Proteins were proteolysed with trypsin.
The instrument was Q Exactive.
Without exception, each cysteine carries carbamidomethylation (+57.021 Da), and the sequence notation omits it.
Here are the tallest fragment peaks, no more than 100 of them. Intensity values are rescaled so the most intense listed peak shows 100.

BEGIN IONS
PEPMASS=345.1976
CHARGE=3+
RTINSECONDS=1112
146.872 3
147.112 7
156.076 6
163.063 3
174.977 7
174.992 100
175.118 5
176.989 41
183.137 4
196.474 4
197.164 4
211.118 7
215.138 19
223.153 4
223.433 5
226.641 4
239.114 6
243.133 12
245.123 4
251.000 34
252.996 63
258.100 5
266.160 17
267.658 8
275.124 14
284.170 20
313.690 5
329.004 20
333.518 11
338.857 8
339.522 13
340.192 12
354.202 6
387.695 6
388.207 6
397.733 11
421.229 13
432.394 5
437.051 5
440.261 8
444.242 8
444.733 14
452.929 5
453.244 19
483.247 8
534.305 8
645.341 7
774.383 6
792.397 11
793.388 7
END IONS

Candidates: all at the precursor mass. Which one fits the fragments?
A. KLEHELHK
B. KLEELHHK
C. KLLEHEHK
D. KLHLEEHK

Candidate B. Totals of matched b and y ions: 5 for A, 8 for B, 5 for C and 5 for D.

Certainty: 0.99
Annotated peaks: 284.170 is y2 | 453.244 is y7++ | 266.160 is y2-H2O | 444.733 is y7-NH3++ | 421.229 is y3 | 339.522 is precursor-NH3+++ | 792.397 is y6 | 267.658 is y4++ | 444.242 is b7++ | 483.247 is b4-NH3 | 645.341 is y5-H2O | 211.118 is y3++ | 147.112 is y1 | 387.695 is y6-H2O++ | 388.207 is internal-LHH | 774.383 is y6-H2O | 354.202 is b3-NH3